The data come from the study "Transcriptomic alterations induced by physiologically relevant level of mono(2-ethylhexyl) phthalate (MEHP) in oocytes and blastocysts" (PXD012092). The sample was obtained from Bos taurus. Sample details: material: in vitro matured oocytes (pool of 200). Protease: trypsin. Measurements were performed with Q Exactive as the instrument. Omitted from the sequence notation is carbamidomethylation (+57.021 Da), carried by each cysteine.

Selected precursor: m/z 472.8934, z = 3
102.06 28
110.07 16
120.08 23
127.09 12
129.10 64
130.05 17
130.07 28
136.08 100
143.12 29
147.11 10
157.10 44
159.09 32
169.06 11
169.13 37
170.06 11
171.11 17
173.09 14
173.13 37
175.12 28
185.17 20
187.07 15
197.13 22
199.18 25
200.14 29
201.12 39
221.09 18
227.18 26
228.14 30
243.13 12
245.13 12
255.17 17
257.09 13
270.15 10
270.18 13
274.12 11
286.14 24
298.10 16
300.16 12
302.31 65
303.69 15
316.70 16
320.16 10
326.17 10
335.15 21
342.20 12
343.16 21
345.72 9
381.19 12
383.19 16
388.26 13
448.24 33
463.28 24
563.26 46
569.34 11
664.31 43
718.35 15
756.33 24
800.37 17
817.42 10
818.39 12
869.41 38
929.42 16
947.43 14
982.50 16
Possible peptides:
1. WSPVEGPTDICR: 99%
Mods: only the fixed ones; Elemental formula: C61H93N17O20S; Error: +5.7 ppm; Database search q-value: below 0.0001; From protein: Zona pellucida sperm-binding protein 3 (ZP3, P48830); Taxon: Bos taurus; Measured neutral mass: 1415.658 Da; Residues the ladder does not order: W1-S2, P3-V4
Fragment assignments:
  175.12 y(1)
  335.15 y(2)
  448.24 y(3)
  563.26 y(4)
  664.31 y(5)
  381.19 y(6)++
  818.39 y(7)
  947.43 y(8)
  274.12 b(2)
  800.37 y(7)-H2O
  929.42 y(8)-H2O
  102.06 Imm-E
  159.09 Imm-W